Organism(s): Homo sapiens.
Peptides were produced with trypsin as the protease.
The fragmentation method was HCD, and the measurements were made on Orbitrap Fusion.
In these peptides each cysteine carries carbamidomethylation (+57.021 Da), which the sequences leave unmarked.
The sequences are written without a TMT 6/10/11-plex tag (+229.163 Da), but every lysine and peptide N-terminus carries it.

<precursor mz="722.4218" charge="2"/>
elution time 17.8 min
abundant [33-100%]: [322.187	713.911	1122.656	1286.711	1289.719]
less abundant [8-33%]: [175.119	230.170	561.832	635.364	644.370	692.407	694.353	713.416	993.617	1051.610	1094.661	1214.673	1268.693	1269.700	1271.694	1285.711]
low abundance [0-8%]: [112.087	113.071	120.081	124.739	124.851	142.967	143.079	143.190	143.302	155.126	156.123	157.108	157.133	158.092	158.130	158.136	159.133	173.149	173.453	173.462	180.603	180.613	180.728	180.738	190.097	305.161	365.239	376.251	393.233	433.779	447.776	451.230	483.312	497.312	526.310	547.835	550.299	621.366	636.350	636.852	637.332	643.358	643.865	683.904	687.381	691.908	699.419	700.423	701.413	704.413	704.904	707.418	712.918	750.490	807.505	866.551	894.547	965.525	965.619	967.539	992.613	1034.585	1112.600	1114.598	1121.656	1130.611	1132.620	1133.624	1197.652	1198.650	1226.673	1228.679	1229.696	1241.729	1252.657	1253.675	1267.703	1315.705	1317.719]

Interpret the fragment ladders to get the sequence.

Since the precursor at m/z 722.4218 has charge 2+, its neutral mass is 1442.829 Da.

y ladder as read from the C-terminus, with water plus a proton (19.018) as the base:
y1 175.119: +156.101 = R
y2 322.187: +147.068 = F
y3 451.230: +129.043 = E
y4 550.299: +99.069 = V
y5 637.332: +87.033 = S
y6 694.353: +57.021 = G
y7 1051.610: +357.257 = K(+229.16)
Subtracting the last y ion from MH+: 392.23 = Y with the terminal +229.16

Stepping through the b ions from the N-terminus, beginning from a proton (1.007):
b1 393.233: +392.226 = Y with the terminal +229.16
b2 750.490: +357.257 = K(+229.16)
b4 894.547: +144.057 = possibly G + S (order not shown)
b5 993.617: +99.070 = V
b6 1122.656: +129.039 = E
Gap between the last b ion and the whole peptide (MH+, less water): 303.17 = possibly F + R (order not shown)

Assigned peptide YKGSVEFR, theoretical mass 1442.829 Da.

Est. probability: 99%
Annotation: y1 at 175.12 | y2 at 322.19 | y3 at 451.23 | y4 at 550.30 | y5 at 637.33 | y6 at 694.35 | y7 at 1051.61 | y7^2+ at 526.31 | b1 at 393.23 | b2 at 750.49 | b4 at 894.55 | b4^2+ at 447.78 | b5 at 993.62 | b5^2+ at 497.31 | b6 at 1122.66 | b6^2+ at 561.83 | b7^2+ at 635.36 | y1-18 at 157.11 | y1-17 at 158.09 | y2-17 at 305.16 | y7-17 at 1034.59 | a1 at 365.24 | a4 at 866.55 | a5 at 965.62 | a6 at 1094.66 | precursor-18^2+ at 713.42 | precursor-17^2+ at 713.91 | immonium R-17 at 112.09 | immonium F at 120.08 | tag ion at 230.17